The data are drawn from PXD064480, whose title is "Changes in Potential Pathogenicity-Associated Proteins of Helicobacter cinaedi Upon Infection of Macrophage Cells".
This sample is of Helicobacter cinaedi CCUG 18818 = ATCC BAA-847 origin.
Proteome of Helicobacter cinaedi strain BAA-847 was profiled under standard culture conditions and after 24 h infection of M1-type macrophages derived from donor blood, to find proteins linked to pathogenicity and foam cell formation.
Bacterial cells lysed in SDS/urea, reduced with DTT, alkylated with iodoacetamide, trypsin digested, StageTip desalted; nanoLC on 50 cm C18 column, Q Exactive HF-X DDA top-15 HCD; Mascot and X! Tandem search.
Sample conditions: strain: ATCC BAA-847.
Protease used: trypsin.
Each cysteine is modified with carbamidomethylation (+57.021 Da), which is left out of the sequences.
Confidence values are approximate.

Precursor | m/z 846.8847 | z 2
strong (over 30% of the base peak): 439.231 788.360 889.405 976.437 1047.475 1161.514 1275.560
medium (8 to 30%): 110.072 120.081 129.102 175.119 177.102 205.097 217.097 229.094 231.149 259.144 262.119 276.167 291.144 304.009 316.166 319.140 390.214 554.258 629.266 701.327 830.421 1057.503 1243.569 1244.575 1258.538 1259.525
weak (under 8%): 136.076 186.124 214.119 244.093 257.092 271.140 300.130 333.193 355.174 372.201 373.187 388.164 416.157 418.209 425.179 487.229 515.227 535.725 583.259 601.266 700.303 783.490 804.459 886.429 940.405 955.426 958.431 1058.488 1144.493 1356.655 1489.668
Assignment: GFGGVNNASTSFDYTR 99%
Chemical formula: C73H105N21O26 | Error: +0.5 ppm | Share of listed intensity explained: 71% | Precursor neutral mass: 1691.755 Da | Stretches of unproven order: G1-F2
Explained peaks:
mz,ion
175.12,y1 +R
276.17,y2 +T
439.23,y3 +Y
554.26,y4 +D
701.33,y5 +F
788.36,y6 +S
889.41,y7 +T
976.44,y8 +S
1047.48,y9 +A
1161.51,y10 +N
1275.56,y11 +N
205.10,b2 +GF
262.12,b3 +G
319.14,b4 +G
418.21,b5 +V
958.43,y8-H2O
1144.49,y10-NH3
1258.54,y11-NH3
515.23,b6-NH3
629.27,b7-NH3
700.30,b8-NH3
177.10,a2
291.14,a4
390.21,a5
186.12,int. VN-CO
214.12,int. VN
229.09,int. NN
271.14,int. GVN
300.13,int. NNA
120.08,imm F
136.08,imm Y